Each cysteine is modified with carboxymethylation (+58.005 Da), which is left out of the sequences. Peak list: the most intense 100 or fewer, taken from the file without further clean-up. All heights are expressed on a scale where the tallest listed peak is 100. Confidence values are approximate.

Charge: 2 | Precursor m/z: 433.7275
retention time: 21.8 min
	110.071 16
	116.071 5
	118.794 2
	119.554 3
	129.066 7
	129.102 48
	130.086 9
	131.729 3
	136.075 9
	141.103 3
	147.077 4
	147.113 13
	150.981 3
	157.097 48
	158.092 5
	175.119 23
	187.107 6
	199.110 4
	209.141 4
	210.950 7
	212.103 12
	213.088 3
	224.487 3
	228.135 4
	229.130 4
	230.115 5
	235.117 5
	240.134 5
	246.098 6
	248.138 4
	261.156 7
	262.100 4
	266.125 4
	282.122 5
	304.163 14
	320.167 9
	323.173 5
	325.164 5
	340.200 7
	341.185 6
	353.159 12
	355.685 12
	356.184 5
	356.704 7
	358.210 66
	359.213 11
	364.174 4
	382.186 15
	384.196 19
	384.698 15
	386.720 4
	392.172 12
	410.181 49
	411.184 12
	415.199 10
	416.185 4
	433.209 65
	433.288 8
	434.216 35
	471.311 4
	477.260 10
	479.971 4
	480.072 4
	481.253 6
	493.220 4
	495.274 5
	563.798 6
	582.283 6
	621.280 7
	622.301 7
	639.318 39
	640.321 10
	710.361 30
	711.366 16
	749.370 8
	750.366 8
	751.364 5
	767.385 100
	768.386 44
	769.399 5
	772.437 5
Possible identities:
#1 VGAGSHPNK: 99%
Mods: none
Monoisotopic mass: 865.4406 Da
Mass error: -0.2 ppm
Share of listed intensity explained: 60%
Backbone bonds with an ion: 7 of 8
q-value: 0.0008
Protein: Filamin-A (FLNA, P21333)
Location: 763-771
Peptide ends: one end was not made by the enzyme
Order not fixed by the main ion series: G4-S5
Marked peaks:
m/z 110.071: Imm-H
m/z 129.066: int(GA)
m/z 129.102: a2
m/z 130.086: y1-17
m/z 147.113: y1
m/z 157.097: b2
m/z 212.103: int(PN)
m/z 228.135: b3
m/z 248.138: y4^2
m/z 261.156: y2
m/z 282.122: int(GSH)
m/z 320.167: y6^2
m/z 340.200: y3-18
m/z 341.185: y3-17
m/z 353.159: int(AGSH)
m/z 355.685: y7^2
m/z 356.184: y7^2 iso1
m/z 358.210: y3
m/z 359.213: y3 iso1
m/z 384.196: y8^2
m/z 384.698: y8^2 iso1
m/z 477.260: y4-18
m/z 495.274: y4
m/z 622.301: y6-17
m/z 639.318: y6
m/z 640.321: y6 iso1
m/z 710.361: y7
m/z 711.366: y7 iso1
m/z 749.370: y8-18
m/z 750.366: y8-17
m/z 751.364: y8-17 iso1
m/z 767.385: y8
m/z 768.386: y8 iso1

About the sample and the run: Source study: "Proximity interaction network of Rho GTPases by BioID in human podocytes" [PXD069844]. Biological source: Homo sapiens. Conditions of this sample: material: immortalized podocytes, streptavidin pulldown; treatment: BioID bait Cdc42; genotype: wild type. Cleaved with trypsin. Spectrometer: Orbitrap Fusion.